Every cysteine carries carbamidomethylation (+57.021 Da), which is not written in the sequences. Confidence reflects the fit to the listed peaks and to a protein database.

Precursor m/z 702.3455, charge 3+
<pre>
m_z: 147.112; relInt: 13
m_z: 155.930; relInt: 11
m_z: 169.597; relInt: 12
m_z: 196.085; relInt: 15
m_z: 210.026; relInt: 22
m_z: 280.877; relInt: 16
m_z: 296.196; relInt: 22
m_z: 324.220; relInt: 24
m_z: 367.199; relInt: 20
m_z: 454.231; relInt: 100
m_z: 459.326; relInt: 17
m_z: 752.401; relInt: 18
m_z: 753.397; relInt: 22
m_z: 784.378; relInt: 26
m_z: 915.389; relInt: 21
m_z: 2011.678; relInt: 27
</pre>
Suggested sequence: VTIAQGYDALSSM(ox)ANISGYK
Match confidence: tentative
Interpreted peaks:
y1	147.11
y3	367.20
y4	454.23
y7	752.40
b3-H2O	296.20

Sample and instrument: This sample is of Mus musculus origin. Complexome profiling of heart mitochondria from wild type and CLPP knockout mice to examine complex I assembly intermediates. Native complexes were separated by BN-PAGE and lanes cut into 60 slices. Sample conditions: material: heart mitochondria; extract: digitonin, BN-PAGE gel slices. Cleaved with trypsin. Mass spectrometer used: Q Exactive. Peaks come from MaxQuant's processed lists, in which most multiply charged fragments are given as 1+.